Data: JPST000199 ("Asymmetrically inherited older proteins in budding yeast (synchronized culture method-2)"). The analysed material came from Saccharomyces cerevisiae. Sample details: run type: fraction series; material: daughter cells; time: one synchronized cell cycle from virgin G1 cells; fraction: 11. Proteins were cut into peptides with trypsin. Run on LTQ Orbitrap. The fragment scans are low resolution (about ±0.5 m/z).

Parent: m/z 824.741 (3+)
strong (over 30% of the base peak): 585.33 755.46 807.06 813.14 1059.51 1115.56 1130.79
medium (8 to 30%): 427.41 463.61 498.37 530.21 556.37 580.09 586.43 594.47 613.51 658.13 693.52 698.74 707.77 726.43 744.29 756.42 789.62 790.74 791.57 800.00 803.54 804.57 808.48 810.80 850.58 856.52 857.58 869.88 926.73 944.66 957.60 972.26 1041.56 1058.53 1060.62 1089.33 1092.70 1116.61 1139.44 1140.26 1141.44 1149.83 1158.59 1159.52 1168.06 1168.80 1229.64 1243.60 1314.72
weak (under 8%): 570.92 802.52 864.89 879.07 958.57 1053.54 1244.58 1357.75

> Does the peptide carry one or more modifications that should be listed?
None to report.

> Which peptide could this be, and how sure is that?
1. HGTAYTITVDVAQGTTTGISAHDR [0.99]

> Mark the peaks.
  427.41 y3+
  498.37 y4+
  530.21 b5+
  580.09 b11++
  585.33 y5+
  586.43 y5+ isotope
  658.13 y13++
  707.77 y14++ or b14++
  726.43 b7-H2O+ or y21+++
  744.29 b7+
  755.46 y7+
  756.42 y7+ isotope
  800.00 b16-H2O++
  850.58 b17-H2O++
  856.52 y8+
  857.58 y8+ isotope
  864.89 y17++
  879.07 b18-H2O++
  944.66 b19++ or b9+
  957.60 y9+
  958.57 y9+ isotope
  972.26 y19++
  1041.56 b10-H2O+ or y10-NH3+
  1053.54 y20++
  1058.53 y10+
  1059.51 b10+
  1060.62 b10+ isotope
  1089.33 y21++
  1115.56 y11+
  1116.61 y11+ isotope
  1149.83 b23++
  1158.59 b11+
  1168.06 y23++
  1229.64 b12+
  1243.60 y12+
  1244.58 y12+ isotope
  1314.72 y13+
  1357.75 b13+

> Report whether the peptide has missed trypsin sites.
Zero.

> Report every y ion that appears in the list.
y3, y4, y5, y7, y8, y9, y10, y11, y12, y13, y17, y19, y20, y21 and y23.